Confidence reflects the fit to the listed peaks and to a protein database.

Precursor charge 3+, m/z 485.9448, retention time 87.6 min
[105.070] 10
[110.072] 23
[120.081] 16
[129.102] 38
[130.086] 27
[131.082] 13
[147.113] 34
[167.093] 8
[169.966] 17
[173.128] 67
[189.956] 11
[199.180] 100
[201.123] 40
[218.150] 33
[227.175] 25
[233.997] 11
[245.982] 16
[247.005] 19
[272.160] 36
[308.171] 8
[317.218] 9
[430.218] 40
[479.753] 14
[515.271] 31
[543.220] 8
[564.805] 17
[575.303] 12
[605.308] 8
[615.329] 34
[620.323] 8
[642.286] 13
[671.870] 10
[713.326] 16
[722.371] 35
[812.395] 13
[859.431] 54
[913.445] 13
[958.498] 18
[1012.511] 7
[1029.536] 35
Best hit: LLTVAVHFEEVAK (99%)
Elemental formula: C68H110N16O19
Calculated mass: 1454.8133 Da
Protein match: Afamin (AFM, P43652)
Location: 178-190
Residues whose order the peaks leave open: none
Annotated peaks: y(1)+ = 147.113 | y(2)+ = 218.150 | y(3)+ = 317.218 | y(5)+ = 575.303 | y(6)+ = 722.371 | y(7)+ = 859.431 | y(7)++ = 430.218 | y(8)+ = 958.498 | y(8)++ = 479.753 | y(9)+ = 1029.536 | y(9)++ = 515.271 | y(10)++ = 564.805 | y(11)++ = 615.329 | y(12)++ = 671.870 | b(2)+ = 227.175 | y(1)-H2O+ = 129.102 | y(1)-NH3+ = 130.086 | y(2)-NH3+ = 201.123 | y(9)-NH3+ = 1012.511 | a(2)+ = 199.180 | internal TVA = 272.160 | internal AVH = 308.171 | internal HFEE = 543.220 | imm(H) = 110.072 | imm(F) = 120.081

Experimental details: Taxon: Homo sapiens. Sample details: extract: depleted plasma, basic reversed-phase peptide fraction; fraction: 4. The fragmentation method was HCD.